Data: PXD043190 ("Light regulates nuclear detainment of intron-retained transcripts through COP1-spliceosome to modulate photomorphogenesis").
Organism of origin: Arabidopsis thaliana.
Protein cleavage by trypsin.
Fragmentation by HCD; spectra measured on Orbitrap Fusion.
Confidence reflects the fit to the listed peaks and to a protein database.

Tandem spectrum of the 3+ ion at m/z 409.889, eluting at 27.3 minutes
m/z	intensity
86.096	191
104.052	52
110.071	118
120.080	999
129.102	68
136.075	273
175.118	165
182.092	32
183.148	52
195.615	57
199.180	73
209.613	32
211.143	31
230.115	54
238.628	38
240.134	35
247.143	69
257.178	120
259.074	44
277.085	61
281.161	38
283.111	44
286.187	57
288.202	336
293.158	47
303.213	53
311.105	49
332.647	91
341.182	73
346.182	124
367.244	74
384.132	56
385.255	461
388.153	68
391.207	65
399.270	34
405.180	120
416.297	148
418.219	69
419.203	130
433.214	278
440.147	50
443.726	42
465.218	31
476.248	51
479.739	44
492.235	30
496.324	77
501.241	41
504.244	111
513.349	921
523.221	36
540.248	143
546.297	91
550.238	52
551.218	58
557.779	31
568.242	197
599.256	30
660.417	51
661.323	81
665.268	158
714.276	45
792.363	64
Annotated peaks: 303.21 -> y2 +RK | 416.30 -> y3 +I | 513.35 -> y4 +P | 257.18 -> y4++ | 660.42 -> y5 +F | 405.18 -> b3 +KEM(+15.99) | 568.24 -> b4 +Y | 129.10 -> y1-H2O | 286.19 -> y2-NH3 | 399.27 -> y3-NH3 | 496.32 -> y4-NH3 | 240.13 -> b2-H2O | 341.18 -> b3-CH4SO | 388.15 -> b3-NH3 | 504.24 -> b4-CH4SO | 551.22 -> b4-NH3 | 540.25 -> a4 | 183.15 -> internal-PI-CO | 211.14 -> internal-PI | 259.07 -> internal-EM(+15.99)-H2O | 277.09 -> internal-EM(+15.99) | 283.11 -> internal-M(+15.99)Y-CO | 311.11 -> internal-M(+15.99)Y | 367.24 -> internal-PIR | 440.15 -> internal-EM(+15.99)Y | 86.10 -> Imm-L/I | 104.05 -> Imm-M | 120.08 -> Imm-F | 136.08 -> Imm-Y
Call: KEM(+15.99)YFPIRK (confidence 99%)
Modifications: oxidation on M3
Monoisotopic mass: 1226.6482 Da
Matched intensity: 57%
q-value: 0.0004